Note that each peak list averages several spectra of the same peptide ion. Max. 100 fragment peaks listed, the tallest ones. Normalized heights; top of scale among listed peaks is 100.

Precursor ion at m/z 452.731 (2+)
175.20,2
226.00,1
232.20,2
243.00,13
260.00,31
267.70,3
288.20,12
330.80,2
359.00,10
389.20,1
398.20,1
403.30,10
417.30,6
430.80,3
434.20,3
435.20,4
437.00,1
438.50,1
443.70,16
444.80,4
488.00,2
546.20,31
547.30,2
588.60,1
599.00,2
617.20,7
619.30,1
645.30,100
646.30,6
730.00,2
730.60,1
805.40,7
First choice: VC[Carbamidomethyl]VEELR
Confidence: very strong
Formula: C37H65N11O13S | Monoisotopic mass: 903.4484 Da | Share of listed intensity explained: 88% | Protein's organism: Schizosaccharomyces pombe | Residues whose order the peaks leave open: L6-R7
Fragment matches: 232.20 a2, 243.00 b2-NH3, 260.00 b2, 288.20 y2, 359.00 b3, 403.30 y6 2+, 417.30 y3, 443.70 precursor-H2O 2+, 488.00 b4, 546.20 y4, 547.30 y4 isotope, 617.20 b5, 645.30 y5, 646.30 y5 isotope, 805.40 y6

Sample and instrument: The sample was obtained from Schizosaccharomyces pombe. Method used for fragmentation: CID. MS2 resolution: low (0.5 m/z tolerance).